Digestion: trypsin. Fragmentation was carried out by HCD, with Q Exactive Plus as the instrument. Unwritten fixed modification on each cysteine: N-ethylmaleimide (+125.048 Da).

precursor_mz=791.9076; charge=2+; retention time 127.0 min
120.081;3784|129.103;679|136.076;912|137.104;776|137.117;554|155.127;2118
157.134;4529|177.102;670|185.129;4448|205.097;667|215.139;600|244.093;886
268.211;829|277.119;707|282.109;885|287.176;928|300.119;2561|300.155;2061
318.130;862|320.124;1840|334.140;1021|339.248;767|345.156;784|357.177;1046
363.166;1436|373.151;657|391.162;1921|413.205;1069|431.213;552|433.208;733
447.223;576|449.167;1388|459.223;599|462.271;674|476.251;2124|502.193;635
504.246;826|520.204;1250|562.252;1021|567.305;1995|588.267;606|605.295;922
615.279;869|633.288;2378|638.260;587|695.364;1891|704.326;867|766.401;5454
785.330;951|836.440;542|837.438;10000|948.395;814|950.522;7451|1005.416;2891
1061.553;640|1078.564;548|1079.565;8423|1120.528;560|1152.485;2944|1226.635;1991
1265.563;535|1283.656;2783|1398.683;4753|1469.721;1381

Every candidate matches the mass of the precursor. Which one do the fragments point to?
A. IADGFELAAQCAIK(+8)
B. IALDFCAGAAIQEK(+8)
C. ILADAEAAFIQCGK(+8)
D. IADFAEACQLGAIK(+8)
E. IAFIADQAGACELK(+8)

Option: A; peptide: IADGFELAAQCAIK(+8). Matched b and y ions stand at 18 for A, 4 for B, 2 for C, 9 for D and 5 for E.

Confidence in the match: confident
Fragment annotation: imm. F (120.081), y1-H2O (137.117), y1 (155.127), a2 (157.134), int GF-CO (177.102), b2 (185.129), int GF (205.097), int ADG (244.093), y2 (268.211), int FE (277.119), b3 (300.155), int DGF (320.124), int GFE (334.140), y3 (339.248), b4 (357.177), int ADGF (391.162), int GFEL (447.223), int DGFE (449.167), a5 (476.251), b5 (504.246), y4 (567.305), a6 (605.295), b6-H2O (615.279), b6 (633.288), y5 (695.364), y6 (766.401), y7 (837.438), y8 (950.522), y9-H2O (1061.553), y9 (1079.565), y10 (1226.635), y11 (1283.656), y12 (1398.683), y13 (1469.721)